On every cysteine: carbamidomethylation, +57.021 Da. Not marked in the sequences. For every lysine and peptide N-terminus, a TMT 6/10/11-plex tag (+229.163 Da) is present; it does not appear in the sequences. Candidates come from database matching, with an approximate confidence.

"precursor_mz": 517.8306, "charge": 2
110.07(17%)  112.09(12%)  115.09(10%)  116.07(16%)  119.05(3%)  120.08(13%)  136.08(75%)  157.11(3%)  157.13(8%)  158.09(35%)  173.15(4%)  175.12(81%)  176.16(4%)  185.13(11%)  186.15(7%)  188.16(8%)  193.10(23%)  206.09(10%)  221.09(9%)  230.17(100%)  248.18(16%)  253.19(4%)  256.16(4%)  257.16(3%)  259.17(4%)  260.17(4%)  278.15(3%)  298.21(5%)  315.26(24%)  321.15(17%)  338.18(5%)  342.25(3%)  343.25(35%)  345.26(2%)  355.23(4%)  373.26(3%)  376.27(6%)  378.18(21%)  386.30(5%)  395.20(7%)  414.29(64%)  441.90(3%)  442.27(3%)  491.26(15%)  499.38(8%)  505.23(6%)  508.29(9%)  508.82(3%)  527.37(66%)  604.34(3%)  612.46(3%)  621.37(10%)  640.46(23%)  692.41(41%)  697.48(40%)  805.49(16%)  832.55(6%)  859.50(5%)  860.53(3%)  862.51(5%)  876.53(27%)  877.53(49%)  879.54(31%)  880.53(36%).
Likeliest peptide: IAILGYR - more likely than not, 80%; else LAILGYR - less likely, 20%
Peak assignments, assuming the first:
- cleaved tag, 230.17
- y1, 175.12
- imm. Y, 136.08
- b3, 527.37
- b2, 414.29
- y6, 692.41
- b5, 697.48
- b1, 343.25
- y1-NH3, 158.09
- a1, 315.26
- b4, 640.46
- int GY-CO, 193.10
- y3-NH3, 378.18
- y2-NH3, 321.15
- y4-NH3, 491.26
- imm. R-NH3, 112.09
- int AI, 185.13
- y5, 621.37
- int GY, 221.09
- y4, 508.29
- a3, 499.38
- int AI-CO, 157.13
- y3, 395.20
- a6, 832.55
- int AIL, 298.21
- a2, 386.30
- y2, 338.18
- int AILG, 355.23
- p-H2O++, 508.82
- y1-H2O, 157.11
- b6, 860.53
- a4, 612.46
- y5-NH3, 604.34

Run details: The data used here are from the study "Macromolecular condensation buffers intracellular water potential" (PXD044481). The sample analysed here came from Mus musculus. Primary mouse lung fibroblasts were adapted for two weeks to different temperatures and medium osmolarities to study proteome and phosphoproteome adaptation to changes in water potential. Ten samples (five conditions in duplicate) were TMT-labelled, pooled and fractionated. Sample conditions: material: primary lung fibroblasts; tmt channels: control, hypoosmotic, hyperosmotic, low temperature, high temperature (duplicates) mixed in one run. Protease used: trypsin. Acquisition details: instrument Q Exactive, fragmentation HCD.